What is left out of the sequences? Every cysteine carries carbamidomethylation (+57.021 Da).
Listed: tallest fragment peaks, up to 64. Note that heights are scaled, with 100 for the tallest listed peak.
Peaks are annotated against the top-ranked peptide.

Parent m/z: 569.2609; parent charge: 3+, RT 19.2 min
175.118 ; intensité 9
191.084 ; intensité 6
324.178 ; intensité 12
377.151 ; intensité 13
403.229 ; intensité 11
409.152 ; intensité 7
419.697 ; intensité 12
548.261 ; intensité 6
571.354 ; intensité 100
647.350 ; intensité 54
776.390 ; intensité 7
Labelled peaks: 175.118: y1 +R, 403.229: y3 +VE, 647.350: y5 +PF, 324.178: y5²⁺, 776.390: y6 +E, 409.152: b7²⁺, 191.084: a2
Rank 1: M[Oxidation]AQEHGM[Oxidation]IEPFVER [90%]
Mods: oxidation on M1 and oxidation on M7 | Theoretical neutral mass: 1704.7600 Da | Explained intensity: 45% | Cleavages seen: 5 of 13 | Measured neutral mass: 1704.761 Da | Order not fixed by the main ion series: M1-M7, P10-F11, V12-E13

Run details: Sample conditions: material: biological traces on historical clothing; extract: SDS-PAGE single band, trypsin digest. enzyme=trypsin. Instrument used: Orbitrap Astral.